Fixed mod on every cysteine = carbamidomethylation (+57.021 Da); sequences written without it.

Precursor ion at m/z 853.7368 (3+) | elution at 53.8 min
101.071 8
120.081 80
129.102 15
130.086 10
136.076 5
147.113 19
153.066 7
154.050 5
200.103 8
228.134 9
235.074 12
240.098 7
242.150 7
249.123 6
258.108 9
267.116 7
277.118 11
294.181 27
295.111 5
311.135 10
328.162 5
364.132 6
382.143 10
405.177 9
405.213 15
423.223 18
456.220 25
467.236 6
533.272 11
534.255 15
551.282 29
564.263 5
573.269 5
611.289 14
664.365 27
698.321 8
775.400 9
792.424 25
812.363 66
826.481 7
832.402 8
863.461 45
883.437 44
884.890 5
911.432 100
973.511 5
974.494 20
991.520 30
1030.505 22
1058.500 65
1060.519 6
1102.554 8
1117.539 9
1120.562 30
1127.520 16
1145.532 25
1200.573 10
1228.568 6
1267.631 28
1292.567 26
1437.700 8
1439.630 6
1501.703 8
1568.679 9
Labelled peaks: 147.113 y1 +K | 294.181 y2 +F | 423.223 y3 +E | 551.282 y4 +Q | 664.365 y5 +I | 792.424 y6 +Q | 863.461 y7 +A | 991.520 y8 +Q | 1120.562 y9 +E | 1267.631 y10 +F | 1501.703 y12 +SM[Oxidation] | 311.135 b3 +[Gln->pyro-Glu]-QAQ | 467.236 b4 +R | 611.289 b6 +GS | 698.321 b7 +S | 812.363 b8 +N | 911.432 b9 +V | 456.220 b9(2+) | 1058.500 b10 +F | 1145.532 b11 +S | 573.269 b11(2+) | 1292.567 b12 +M[Oxidation] | 1439.630 b13 +F | 1568.679 b14 +E | 129.102 y1-H2O | 130.086 y1-NH3 | 405.213 y3-H2O | 533.272 y4-H2O | 534.255 y4-NH3 | 775.400 y6-NH3 | 973.511 y8-H2O | 974.494 y8-NH3 | 1102.554 y9-H2O | 1437.700 y12-CH4SO | 1127.520 b11-H2O | 564.263 b11-H2O(2+) | 1228.568 b12-CH4SO | 883.437 a9 | 1030.505 a10 | 1117.539 a11 | 832.402 parent-CH4SO(3+) | 200.103 AQ internal | 235.074 SM[Oxidation] internal | 240.098 EQ-H2O internal | 242.150 QI internal | 249.123 FE-CO internal | 258.108 EQ internal | 267.116 M[Oxidation]F-CO internal | 277.118 FE internal | 295.111 M[Oxidation]F internal | 328.162 QAQ internal | 364.132 FSM[Oxidation]-H2O internal | 382.143 FSM[Oxidation] internal | 405.177 FEQ internal | 101.071 imm(Q) | 120.081 imm(F)
Top hit: [Gln->pyro-Glu]-QAQRGSSNVFSM[Oxidation]FEQAQIQEFK
Reliability: confident
Monoisotopic mass: 2558.1860 Da; Bond coverage: 18 of 21; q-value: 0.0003; Species: Homo sapiens; Measured neutral mass: 2558.189 Da; Order taken from the database: Q1-Q3, G5-S6

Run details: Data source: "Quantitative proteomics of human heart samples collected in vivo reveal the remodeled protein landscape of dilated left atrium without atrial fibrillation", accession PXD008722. organism=Homo sapiens. Experimental condition: material: right atrium biopsy; clinical group: mitral valve regurgitation; fraction: 10. The proteins had been digested by trypsin. Fragmentation: HCD; instrument: Q Exactive.